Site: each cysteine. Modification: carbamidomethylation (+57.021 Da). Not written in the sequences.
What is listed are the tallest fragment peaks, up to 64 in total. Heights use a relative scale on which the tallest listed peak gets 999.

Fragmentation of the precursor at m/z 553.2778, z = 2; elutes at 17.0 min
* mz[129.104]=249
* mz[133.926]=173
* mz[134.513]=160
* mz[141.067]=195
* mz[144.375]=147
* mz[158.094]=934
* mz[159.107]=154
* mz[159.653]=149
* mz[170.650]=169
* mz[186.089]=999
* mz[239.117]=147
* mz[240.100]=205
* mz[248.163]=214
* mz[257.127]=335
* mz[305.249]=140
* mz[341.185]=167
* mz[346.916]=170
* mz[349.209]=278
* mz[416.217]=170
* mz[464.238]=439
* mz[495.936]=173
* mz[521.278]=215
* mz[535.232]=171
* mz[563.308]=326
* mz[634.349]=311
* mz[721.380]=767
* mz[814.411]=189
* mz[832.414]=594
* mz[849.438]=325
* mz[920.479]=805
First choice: NAAQSAVDTTK
Conf.: confident
Formula: C44H76N14O19
Theoretical neutral mass: 1104.5411 Da
Mass error: -0.1 ppm
Explained intensity: 75%
Species: Trichoplusia ni
Assigned peaks: 129.104 (y1-H2O); 158.094 (a2); 186.089 (b2); 239.117 (b3-H2O); 240.100 (b3-NH3); 248.163 (y2); 257.127 (b3); 349.209 (y3); 416.217 (y8-H2O++); 464.238 (y4); 563.308 (y5); 634.349 (y6); 721.380 (y7); 832.414 (y8-NH3); 849.438 (y8); 920.479 (y9)

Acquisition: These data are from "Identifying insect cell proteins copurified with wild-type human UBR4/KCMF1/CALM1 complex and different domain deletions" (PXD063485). The sample comes from Trichoplusia ni. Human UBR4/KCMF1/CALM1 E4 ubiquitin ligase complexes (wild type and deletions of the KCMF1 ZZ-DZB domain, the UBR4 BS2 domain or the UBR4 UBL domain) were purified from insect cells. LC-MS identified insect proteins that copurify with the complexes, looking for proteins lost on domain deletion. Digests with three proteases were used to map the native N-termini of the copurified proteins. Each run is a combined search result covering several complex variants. Sample details: strain: High Five cells; material: purified recombinant human UBR4/KCMF1/CALM1 complex with copurified insect proteins; extract: HisTrap affinity and size-exclusion purification. Proteins were proteolysed with trypsin. These are HCD spectra acquired on Orbitrap Exploris 480.